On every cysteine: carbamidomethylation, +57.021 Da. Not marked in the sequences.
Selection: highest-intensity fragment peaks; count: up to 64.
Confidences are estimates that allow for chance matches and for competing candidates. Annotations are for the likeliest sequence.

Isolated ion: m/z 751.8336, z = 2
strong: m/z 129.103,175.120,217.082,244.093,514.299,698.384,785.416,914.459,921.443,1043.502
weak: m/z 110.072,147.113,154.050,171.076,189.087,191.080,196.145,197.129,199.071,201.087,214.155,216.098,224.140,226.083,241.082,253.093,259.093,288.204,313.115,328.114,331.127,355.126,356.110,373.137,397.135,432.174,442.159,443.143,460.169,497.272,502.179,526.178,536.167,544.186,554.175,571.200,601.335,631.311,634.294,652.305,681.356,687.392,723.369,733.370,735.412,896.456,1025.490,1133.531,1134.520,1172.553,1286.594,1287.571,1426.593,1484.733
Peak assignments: 175.120 (y1), 189.087 (a2), 199.071 (b2-H2O), 216.098 (int. EN-CO), 217.082 (b2), 226.083 (int. EN-H2O), 241.082 (int. EE-H2O), 244.093 (int. EN), 259.093 (int. EE), 288.204 (y2), 313.115 (b3-H2O), 331.127 (b3), 355.126 (int. ENE-H2O), 373.137 (int. ENE), 432.174 (a4), 442.159 (b4-H2O), 443.143 (b4-NH3), 460.169 (b4), 497.272 (y4-NH3), 502.179 (int. ENEE), 514.299 (y4), 571.200 (b5-H2O), 601.335 (y5), 681.356 (y6-NH3), 698.384 (y6), 785.416 (y7), 896.456 (y8-H2O), 914.459 (y8), 1025.490 (y9-H2O), 1043.502 (y9), 1172.553 (y10), 1286.594 (y11)
Matches:
- SENEEESPSPELR (99%)
Monoisotopic mass: 1501.6532 Da | Explained intensity: 73% | Cleavages seen: 10 of 12 | Protein match: DUF1876 domain-containing protein (SRIMR7_18585, A0ABY3Z264) | Location: 2-14 | Species: Streptomyces rimosus | Order taken from the database: S1-E2, P10-E11

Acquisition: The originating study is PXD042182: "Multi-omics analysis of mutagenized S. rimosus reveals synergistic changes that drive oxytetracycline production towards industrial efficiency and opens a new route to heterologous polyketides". Sample origin: Streptomyces rimosus subsp. rimosus. Sample details: material: cells. Proteins were cut into peptides with trypsin. Spectra from Q Exactive HF. Charge deconvolution was applied to those fragments whose charge was readable.